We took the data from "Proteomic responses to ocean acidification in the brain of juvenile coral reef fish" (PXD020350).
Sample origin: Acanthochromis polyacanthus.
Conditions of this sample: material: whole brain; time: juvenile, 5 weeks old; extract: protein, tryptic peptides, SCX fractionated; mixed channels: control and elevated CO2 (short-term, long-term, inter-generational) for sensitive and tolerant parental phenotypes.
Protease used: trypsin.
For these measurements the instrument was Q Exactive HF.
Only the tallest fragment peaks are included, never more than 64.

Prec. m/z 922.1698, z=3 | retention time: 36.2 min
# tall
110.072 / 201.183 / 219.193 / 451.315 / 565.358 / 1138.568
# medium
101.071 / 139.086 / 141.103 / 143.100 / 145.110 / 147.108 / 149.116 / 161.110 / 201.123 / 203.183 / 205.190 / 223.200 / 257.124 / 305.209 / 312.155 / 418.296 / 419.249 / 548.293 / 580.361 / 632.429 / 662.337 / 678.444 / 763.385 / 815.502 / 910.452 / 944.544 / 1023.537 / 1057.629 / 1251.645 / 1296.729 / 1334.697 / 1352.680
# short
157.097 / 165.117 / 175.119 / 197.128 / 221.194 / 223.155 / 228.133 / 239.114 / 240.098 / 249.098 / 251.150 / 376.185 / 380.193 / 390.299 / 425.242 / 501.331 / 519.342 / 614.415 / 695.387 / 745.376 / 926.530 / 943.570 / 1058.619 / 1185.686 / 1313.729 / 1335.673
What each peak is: y1 +K[iTRAQ8plex] at 451.315; y2 +N at 565.358; y3 +L at 678.444; y4 +H at 815.502; y5 +E at 944.544; y6 +I at 1057.629; y7 +Q at 1185.686; y8 +Q at 1313.729; b1 +[iTRAQ8plex]-N at 419.249; b2 +E at 548.293; b3 +N at 662.337; b4 +T at 763.385; b5 +F at 910.452; b6 +L at 1023.537; b7 +D at 1138.568; b8 +L at 1251.645; b9 +T at 1352.680; y5-H2O at 926.530; y8-NH3 at 1296.729; b4-H2O at 745.376; b9-H2O at 1334.697; b9-NH3 at 1335.673; internal-TV at 201.123; internal-HL-CO at 223.155; internal-VQ at 228.133; internal-HL at 251.150; internal-QQ at 257.124; internal-FLD at 376.185; internal-IEH at 380.193; immonium Q at 101.071; immonium H at 110.072; whole tag at 305.209
Candidate: [iTRAQ8plex]-NENTFLDLTVQQIEHLNK[iTRAQ8plex] (99%)
PTMs: an iTRAQ 8-plex tag on the N-terminus and an iTRAQ 8-plex tag on K18
Monoisotopic mass: 2763.5017 Da
Error: -5.1 ppm
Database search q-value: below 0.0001
Residues the ladder does not order: none